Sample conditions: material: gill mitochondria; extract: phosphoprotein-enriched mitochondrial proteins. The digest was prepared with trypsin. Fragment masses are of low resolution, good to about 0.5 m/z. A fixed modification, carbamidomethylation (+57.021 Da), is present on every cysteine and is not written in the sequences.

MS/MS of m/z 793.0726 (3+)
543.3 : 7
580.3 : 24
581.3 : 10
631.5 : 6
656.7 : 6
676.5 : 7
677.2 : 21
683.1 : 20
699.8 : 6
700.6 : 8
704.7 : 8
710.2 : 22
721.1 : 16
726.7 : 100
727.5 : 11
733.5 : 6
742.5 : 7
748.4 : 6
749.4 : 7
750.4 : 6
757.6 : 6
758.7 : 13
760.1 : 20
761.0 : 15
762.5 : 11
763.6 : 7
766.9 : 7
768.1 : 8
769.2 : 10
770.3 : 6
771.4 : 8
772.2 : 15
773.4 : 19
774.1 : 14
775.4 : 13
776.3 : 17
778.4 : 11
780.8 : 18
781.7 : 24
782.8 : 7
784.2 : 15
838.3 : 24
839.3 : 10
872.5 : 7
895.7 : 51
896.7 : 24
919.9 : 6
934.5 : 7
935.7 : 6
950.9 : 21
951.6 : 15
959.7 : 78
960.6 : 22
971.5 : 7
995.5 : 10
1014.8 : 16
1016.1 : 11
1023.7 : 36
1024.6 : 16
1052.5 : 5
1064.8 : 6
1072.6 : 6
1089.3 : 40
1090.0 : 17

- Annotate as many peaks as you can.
  543.3: y5; 771.4: y7; 872.5: y8; 971.5: y9; 699.8: y14 2+; 773.4: y15 2+; 838.3: y16 2+; 895.7: y17 2+; 959.7: y18 2+; 1089.3: y20 2+; 726.7: y20 3+; 1023.7: y19 2+ or b19 2+

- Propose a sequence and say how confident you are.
  VTMQQDEFSGIAVVTLDNPGKK
Confidence: very strong, 99%
Close rivals: none in contention

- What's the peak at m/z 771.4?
  What appears at m/z 771.4 is y7, namely the last 7 residues (LDNPGKK), charge 1+.

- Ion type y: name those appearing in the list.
  y5, y7, y8, y9, y14, y15, y16, y17, y18 and y20.

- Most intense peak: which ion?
  Ion y20 3+ is the peak at m/z 726.7: the last 20 residues (MQQDEFSGIAVVTLDNPGKK), charge 3+.

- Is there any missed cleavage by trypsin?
  n = 1; after K21.